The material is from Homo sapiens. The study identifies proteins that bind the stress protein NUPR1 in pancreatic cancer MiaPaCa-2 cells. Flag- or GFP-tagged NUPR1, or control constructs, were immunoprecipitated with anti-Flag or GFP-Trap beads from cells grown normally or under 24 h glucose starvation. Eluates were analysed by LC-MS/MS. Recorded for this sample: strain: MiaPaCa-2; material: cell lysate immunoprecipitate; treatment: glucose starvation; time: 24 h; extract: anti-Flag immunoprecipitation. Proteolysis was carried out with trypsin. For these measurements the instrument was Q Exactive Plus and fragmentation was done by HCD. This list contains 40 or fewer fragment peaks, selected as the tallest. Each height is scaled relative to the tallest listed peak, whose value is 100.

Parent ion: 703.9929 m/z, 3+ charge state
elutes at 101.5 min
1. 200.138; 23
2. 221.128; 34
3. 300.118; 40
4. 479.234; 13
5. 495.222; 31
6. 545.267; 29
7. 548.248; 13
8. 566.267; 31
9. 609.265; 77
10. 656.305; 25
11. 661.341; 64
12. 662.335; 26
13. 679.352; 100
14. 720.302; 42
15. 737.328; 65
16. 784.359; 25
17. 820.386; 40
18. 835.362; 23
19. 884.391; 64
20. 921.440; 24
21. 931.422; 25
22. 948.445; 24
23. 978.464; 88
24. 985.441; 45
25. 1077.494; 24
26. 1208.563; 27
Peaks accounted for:
mz,ion
495.222,y4
609.265,y5
737.328,y6
884.391,y7
985.441,y8
479.234,b4
566.267,b5
679.352,b6
978.464,b9
545.267,y5-CH4SO
720.302,y6-NH3
921.440,y8-CH4SO
661.341,b6-H2O
1208.563,b11-H2O
200.138,a2
300.118,int PSD
Interpretation: NLNHSLPSDFTFQNM(ox)NSK
Confidence: very strong
PTMs: oxidation on M15
Chemical formula: C90H136N26O31S
Calculated mass: 2108.9586 Da
Intensity explained: 75%
Bond coverage: 9 of 17
Neutral mass: 2108.957 Da
Residues whose order the peaks leave open: N1-H4, P7-D9, M15-K18